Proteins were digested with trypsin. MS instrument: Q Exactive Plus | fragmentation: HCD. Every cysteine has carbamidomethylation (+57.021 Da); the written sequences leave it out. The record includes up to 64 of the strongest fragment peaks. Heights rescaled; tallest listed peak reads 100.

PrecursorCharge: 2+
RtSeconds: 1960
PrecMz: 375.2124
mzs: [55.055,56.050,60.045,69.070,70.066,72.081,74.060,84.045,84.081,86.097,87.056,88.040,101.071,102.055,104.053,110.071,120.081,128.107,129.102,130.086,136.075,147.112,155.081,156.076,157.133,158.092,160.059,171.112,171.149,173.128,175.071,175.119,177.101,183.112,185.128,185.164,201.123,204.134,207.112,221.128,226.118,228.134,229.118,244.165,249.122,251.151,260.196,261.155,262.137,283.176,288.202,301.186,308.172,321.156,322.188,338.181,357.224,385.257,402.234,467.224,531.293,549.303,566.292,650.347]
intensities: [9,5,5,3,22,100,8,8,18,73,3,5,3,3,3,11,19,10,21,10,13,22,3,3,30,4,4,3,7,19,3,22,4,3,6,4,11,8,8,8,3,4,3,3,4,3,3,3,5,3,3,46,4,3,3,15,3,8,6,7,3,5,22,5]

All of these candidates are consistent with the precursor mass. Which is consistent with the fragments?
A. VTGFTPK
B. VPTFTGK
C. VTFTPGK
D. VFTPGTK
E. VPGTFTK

Answer: C
The b and y ion matches total 5 for A, 3 for B, 7 for C, 3 for D and 2 for E.

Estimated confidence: 0.99
Interpreted peaks: 70.066 is P immonium | 72.081 is V immonium | 74.060 is T immonium | 84.081 is K-NH3 immonium | 120.081 is F immonium | 129.102 is y1-H2O | 130.086 is y1-NH3 | 147.112 is y1 | 155.081 is internal PG | 173.128 is a2 | 183.112 is b2-H2O | 201.123 is b2 | 204.134 is y2 | 221.128 is internal TF-CO | 249.122 is internal TF | 283.176 is y3-H2O | 301.186 is y3 | 402.234 is y4 | 531.293 is y5-H2O | 549.303 is y5 | 650.347 is y6